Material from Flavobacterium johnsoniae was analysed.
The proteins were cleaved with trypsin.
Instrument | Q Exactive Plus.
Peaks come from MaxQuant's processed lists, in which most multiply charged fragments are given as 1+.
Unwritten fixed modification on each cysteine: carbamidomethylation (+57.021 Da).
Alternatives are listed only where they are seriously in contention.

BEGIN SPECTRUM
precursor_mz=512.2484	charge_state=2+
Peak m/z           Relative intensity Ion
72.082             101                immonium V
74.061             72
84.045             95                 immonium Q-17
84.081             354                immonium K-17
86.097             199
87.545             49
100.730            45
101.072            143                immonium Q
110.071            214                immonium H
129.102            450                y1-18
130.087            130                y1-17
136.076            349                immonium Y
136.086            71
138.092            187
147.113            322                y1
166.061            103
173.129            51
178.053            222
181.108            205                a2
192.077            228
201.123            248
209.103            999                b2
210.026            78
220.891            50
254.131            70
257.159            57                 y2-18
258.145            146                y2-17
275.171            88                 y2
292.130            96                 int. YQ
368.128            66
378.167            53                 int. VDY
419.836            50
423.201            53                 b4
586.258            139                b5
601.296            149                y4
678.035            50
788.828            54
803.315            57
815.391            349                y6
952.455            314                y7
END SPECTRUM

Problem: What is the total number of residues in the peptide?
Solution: It contains 8 residues.

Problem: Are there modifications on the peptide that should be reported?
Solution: No reportable modification.

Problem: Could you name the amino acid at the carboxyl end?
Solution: K, that is, lysine.

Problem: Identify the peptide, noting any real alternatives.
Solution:
1) AHVDYYQK (99%)

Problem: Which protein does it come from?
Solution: Candidate alpha-L-fucosidase Glycoside hydrolase family 95 (Fjoh_4083, A5FCI4), residues 293 to 300.